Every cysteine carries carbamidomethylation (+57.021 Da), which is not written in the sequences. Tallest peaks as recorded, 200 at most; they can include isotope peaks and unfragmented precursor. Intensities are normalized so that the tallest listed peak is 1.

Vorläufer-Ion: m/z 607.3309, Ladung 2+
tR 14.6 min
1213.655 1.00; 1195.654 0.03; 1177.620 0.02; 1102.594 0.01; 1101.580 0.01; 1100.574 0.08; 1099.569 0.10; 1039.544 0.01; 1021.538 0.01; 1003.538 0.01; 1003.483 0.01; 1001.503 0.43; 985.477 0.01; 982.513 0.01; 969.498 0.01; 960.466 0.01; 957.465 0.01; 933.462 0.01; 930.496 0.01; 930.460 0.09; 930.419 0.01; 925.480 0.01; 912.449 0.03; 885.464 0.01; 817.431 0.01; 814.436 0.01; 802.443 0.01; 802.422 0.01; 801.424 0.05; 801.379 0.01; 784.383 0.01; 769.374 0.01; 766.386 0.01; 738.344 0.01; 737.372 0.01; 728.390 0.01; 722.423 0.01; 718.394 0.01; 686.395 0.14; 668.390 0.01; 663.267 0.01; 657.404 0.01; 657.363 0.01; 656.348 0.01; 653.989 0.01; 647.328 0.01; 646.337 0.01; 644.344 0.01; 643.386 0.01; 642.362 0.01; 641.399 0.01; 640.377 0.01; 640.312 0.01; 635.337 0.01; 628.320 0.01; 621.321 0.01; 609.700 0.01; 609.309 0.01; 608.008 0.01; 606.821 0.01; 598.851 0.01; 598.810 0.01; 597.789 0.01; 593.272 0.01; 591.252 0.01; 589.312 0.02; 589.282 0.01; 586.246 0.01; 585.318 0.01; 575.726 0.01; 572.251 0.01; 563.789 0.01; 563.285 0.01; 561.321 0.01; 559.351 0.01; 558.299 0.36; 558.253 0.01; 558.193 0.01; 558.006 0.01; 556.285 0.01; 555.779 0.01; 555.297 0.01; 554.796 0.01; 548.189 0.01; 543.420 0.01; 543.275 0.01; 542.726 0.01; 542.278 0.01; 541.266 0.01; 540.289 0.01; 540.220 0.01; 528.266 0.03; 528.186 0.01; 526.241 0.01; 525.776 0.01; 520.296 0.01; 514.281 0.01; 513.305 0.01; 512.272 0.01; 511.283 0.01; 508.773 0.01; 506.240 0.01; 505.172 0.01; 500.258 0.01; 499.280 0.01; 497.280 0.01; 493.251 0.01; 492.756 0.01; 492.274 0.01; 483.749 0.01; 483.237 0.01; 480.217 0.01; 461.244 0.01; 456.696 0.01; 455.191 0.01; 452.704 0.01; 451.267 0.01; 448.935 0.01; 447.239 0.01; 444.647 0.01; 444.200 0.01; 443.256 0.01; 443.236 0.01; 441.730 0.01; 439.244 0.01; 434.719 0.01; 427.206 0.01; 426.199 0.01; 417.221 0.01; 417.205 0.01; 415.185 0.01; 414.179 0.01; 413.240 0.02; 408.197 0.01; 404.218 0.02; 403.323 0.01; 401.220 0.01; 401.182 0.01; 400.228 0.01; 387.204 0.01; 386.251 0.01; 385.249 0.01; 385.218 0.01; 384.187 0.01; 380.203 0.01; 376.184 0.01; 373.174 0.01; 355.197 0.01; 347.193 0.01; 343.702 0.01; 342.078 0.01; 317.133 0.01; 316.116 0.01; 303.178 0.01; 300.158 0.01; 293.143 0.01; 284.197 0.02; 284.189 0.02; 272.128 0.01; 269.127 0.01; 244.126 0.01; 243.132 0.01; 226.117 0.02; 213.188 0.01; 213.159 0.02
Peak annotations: 1213.655 -> precursor, 1001.503 -> y10, 558.299 -> y6, 686.395 -> y7, 930.460 -> y9, 801.424 -> y8, 528.266 -> b5, 912.449 -> y9-H2O, 413.240 -> b4, 284.197 -> b3, 213.159 -> b2, 802.422 -> y8+i, 303.178 -> y3, 373.174 -> int. EDK, 343.702 -> y7²⁺, 415.185 -> int. VAED, 461.244 -> y5, 542.278 -> y11-NH3²⁺, 598.810 -> precursor-NH3²⁺, 668.390 -> y7-H2O, 540.289 -> y6-H2O, 300.158 -> int. VAE, 316.116 -> int. AED, 1021.538 -> b11-H2O, 447.239 -> b9-H2O²⁺, 384.187 -> int. PGTGA, 387.204 -> y4-NH3, 541.266 -> y6-NH3, 443.236 -> y5-H2O, 1039.544 -> b11
ID: LVAEDKPGTGAR, 99%
Theoretical neutral mass: 1212.6463 Da; Precursor error: +0.8 ppm; Cleavages seen: 8 of 11; Protein match: M14 peptidase-family protein (CCNA_01036, A0A0H3C6B8); Organism: Caulobacter vibrioides; Observed mass: 1212.647 Da; Residues the ladder does not order: L1-V2, G8-T9, G10-A11

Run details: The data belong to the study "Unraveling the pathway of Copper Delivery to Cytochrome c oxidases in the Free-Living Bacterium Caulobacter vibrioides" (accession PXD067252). This one is from Caulobacter vibrioides NA1000. enzyme=trypsin. The data come from timsTOF Pro.